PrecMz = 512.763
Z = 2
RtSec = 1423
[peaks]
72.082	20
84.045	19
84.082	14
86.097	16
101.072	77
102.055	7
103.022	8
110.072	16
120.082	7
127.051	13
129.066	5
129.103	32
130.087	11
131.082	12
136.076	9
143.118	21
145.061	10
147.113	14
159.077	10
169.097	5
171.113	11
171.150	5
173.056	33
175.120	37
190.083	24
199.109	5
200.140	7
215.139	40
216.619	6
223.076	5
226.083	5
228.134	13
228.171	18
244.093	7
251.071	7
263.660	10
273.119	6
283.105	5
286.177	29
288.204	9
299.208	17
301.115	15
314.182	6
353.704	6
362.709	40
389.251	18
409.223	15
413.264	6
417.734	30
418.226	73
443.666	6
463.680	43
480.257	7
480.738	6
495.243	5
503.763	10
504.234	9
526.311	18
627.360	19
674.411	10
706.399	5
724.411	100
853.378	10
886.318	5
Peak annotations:
  175.120 y1 +R
  288.204 y2 +I
  389.251 y3 +T
  526.311 y4 +H
  263.660 y4++
  627.360 y5 +T
  314.182 y5++
  724.411 y6 +P
  362.709 y6++
  173.056 b2 +GD
  301.115 b3 +Q
  706.399 y6-H2O
  353.704 y6-H2O++
  417.734 y7-H2O++
  418.226 y7-NH3++
  283.105 b3-H2O
  145.061 a2
  273.119 a3
  503.763 precursor-H2O++
  171.113 internal PT-CO
  199.109 internal PT
  215.139 internal TI
  244.093 internal DQ
  84.045 immonium Q-NH3
  86.097 immonium L/I
  101.072 immonium Q
  110.072 immonium H
Candidate peptides:
* GDQPTHTIR - confident, 99%
Calculated monoisotopic mass: 1023.5098 Da
Protein match: Uncharacterized protein (Esi_0176_0024, D8LGR0)
Location: 63-71
Cleavage: one end was not made by the enzyme
Residues the ladder does not order: G1-D2

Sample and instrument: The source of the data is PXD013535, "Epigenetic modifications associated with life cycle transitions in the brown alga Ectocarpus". Taxon: Ectocarpus siliculosus. The sample: strain: Ec32; material: histones from isolated nuclei; extract: acid-extracted histones, SDS-PAGE gel band, protease digest. The protease here was trypsin. Precursors were fragmented using HCD; instrument: Q Exactive HF-X.